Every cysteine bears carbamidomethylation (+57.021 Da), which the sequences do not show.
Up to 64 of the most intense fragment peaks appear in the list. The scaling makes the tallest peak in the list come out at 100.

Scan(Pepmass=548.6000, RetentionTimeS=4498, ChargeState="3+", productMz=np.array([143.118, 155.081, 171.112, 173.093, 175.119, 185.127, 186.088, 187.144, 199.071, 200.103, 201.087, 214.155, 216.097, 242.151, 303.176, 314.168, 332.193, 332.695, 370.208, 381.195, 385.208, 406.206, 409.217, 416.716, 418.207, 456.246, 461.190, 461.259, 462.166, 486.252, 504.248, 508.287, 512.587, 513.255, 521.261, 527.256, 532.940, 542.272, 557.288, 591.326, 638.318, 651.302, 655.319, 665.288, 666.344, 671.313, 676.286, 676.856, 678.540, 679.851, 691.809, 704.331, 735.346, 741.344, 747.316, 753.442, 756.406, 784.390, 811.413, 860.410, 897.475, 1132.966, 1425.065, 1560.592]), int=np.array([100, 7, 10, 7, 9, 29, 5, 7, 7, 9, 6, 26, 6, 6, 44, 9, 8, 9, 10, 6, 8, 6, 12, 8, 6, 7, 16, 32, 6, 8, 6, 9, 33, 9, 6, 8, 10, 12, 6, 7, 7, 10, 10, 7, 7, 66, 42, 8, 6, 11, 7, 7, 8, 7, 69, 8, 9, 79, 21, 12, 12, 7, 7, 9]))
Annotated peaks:
y1 175.119
y2 303.176
y3 418.207
y5 676.286
y6 747.316
y7 860.410
b4 542.272
b5 671.313
b6 784.390
b7 897.475
b12++ 735.346
internal LAE 314.168
Top candidate: RQQEELLAEEN(deam)QR, probable
Precursor mass error: -7.8 ppm | Explained intensity: 38% | Backbone bonds with an ion: 8 of 12 | From protein: Plectin (PLEC, Q15149) | Residues: 2718-2730 | Observed mass: 1642.778 Da

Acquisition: Biological source: Homo sapiens. Experimental condition: strain: U2OS; material: whole cell lysate; method: SILAC (light vs heavy arginine), Q Exactive Top10 DDA. The digesting enzyme was trypsin. Fragmentation = HCD.